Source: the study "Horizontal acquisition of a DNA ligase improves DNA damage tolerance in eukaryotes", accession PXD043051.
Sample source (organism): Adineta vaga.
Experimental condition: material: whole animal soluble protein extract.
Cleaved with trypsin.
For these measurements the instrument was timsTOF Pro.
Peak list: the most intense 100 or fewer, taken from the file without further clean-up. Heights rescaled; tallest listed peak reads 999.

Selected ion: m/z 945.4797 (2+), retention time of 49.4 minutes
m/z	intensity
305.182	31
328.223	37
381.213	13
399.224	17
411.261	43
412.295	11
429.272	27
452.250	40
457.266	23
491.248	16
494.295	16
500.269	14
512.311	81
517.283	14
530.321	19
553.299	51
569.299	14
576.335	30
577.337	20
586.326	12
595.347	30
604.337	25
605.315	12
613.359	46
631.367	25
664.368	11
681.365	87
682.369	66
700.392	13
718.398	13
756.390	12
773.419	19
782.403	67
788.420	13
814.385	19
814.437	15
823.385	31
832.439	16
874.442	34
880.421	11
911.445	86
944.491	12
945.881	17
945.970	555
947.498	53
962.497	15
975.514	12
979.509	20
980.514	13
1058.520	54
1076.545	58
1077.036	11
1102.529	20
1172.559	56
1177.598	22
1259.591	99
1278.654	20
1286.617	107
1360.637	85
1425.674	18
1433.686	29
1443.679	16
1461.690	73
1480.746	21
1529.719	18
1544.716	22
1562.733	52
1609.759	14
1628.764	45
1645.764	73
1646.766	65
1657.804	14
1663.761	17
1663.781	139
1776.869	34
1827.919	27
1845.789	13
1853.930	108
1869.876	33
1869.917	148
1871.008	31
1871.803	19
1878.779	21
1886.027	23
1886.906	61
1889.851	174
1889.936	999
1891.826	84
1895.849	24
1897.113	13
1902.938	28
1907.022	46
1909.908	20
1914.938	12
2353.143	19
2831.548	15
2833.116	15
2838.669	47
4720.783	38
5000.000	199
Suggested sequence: LITEFPSPMNDKNEVR (confidence 99%)
PTMs: none; Chemical formula: C82H132N22O27S; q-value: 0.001
Fragment matches: 874.44 is y7, 1102.53 is y9, 1286.62 is y11, 1433.69 is y12, 1562.73 is y13, 1663.78 is y14, 1776.87 is y15, 328.22 is b3, 457.27 is b4, 604.34 is b5, 788.42 is b7, 1544.72 is y13-H2O, 1645.76 is y14-H2O, 823.39 is y14-H2O 2+, 880.42 is y15-NH3 2+, 586.33 is b5-H2O, 429.27 is a4, 1889.94 is prec, 1646.77 is y14-H2O M+1